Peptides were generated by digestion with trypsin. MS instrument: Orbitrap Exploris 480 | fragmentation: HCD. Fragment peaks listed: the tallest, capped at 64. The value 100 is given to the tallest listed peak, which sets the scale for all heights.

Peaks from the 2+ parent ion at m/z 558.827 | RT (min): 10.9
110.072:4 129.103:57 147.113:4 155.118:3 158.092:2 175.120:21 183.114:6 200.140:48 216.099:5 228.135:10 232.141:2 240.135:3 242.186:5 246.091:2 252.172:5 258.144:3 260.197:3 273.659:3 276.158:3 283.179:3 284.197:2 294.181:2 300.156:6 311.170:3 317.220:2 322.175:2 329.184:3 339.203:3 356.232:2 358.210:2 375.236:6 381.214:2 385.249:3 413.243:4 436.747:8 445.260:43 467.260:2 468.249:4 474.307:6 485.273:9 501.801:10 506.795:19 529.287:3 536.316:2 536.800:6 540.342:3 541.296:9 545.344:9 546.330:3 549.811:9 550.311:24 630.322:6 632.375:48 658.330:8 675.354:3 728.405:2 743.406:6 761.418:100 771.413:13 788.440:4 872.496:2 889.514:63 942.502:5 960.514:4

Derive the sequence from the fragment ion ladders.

With a charge of 2+, the precursor at m/z 558.827 amounts to 1115.639 Da as a neutral molecule.

y ladder from the C-terminus, baseline water + proton = 19.018:
y1 175.120: +156.102 = R
y3 375.236: +200.116 = a gap consistent with L/I + S, or T + V
y4 474.307: +99.071 = V
y5 545.344: +71.037 = A
y6 632.375: +87.031 = S
y7 761.418: +129.043 = E
y8 889.514: +128.096 = K
From the last y ion to the intact peptide (MH+): 227.13 = a gap consistent with A + R, or L/I + N, or Q + V

b ions, from the N-terminus, starting at a proton (1.007):
b2 228.135: +227.128 = a gap consistent with A + R, or L/I + N, or Q + V
b3 356.232: +128.097 = K
b4 485.273: +129.041 = E

Reading, N- to C-terminus: [227.128 Da]KESAV[200.116 Da]R (unresolved stretches are given as masses).

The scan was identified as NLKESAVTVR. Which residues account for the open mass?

The gap of 227.128 is NL, calculated 227.127.
The gap of 200.116 is TV, calculated 200.116.
Its calculated mass is 1115.630 Da, and the precursor gives 1115.639.

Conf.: secure
Matched peaks:
175.12: y1
375.24: y3
474.31: y4
545.34: y5
632.38: y6
761.42: y7
381.21: y7^2
889.51: y8
445.26: y8^2
501.80: y9^2
228.14: b2
356.23: b3
485.27: b4
322.18: b6^2
158.09: y1-NH3
358.21: y3-NH3
743.41: y7-H2O
436.75: y8-NH3^2
339.20: b3-NH3
467.26: b4-H2O
468.25: b4-NH3
200.14: a2
550.31: precursor-NH3^2
240.14: int. KE-H2O
242.19: int. LK
258.14: int. KE